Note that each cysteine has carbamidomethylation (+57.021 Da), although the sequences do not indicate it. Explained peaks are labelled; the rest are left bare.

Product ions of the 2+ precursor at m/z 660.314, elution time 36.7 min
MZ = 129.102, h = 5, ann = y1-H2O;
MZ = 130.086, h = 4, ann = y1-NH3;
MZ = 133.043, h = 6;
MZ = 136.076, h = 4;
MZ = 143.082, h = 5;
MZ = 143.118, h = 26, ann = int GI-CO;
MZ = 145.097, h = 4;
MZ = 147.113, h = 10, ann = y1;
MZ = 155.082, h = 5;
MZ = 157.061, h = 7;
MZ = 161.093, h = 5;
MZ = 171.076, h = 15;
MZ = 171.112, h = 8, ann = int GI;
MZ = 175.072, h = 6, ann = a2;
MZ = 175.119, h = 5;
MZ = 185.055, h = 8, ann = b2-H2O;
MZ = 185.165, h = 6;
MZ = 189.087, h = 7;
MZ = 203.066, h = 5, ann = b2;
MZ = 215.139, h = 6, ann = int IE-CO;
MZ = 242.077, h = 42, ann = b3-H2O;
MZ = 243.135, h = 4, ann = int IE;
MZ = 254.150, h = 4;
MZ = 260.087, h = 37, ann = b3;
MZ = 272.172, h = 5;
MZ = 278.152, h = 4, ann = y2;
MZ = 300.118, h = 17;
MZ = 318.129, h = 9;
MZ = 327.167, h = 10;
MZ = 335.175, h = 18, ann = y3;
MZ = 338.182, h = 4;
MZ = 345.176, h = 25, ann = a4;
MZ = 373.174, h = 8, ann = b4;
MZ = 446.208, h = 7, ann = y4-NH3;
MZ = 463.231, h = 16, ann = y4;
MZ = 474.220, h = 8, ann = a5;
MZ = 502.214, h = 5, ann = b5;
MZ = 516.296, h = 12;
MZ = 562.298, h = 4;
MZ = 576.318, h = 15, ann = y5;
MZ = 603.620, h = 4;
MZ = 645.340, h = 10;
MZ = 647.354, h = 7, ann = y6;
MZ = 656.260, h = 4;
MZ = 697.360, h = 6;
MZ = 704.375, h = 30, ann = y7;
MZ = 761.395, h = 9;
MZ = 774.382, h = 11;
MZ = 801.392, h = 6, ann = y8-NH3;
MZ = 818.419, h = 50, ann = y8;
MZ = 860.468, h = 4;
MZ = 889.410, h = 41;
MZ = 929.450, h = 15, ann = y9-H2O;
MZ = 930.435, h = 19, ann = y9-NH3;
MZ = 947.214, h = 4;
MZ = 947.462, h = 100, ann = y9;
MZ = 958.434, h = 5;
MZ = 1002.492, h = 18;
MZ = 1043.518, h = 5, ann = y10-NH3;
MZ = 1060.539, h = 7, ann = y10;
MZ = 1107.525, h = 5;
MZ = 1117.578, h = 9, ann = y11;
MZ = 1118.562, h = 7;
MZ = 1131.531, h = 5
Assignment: N[Deamidated]SGIENGALQGMK (very high)
Mods: deamidation on N1
Chemical formula: C53H90N16O21S
Monoisotopic mass: 1318.6187 Da
Taxon: Rattus norvegicus
Observed mass: 1318.613 Da
Stretches of unproven order: N1-S2

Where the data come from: The sample was sourced from Rattus norvegicus. Sample conditions: material: decellularized polycaprolactone fiber reinforced biotube. Peptides were produced with trypsin as the protease. Note that the data were acquired on Orbitrap Fusion with HCD fragmentation.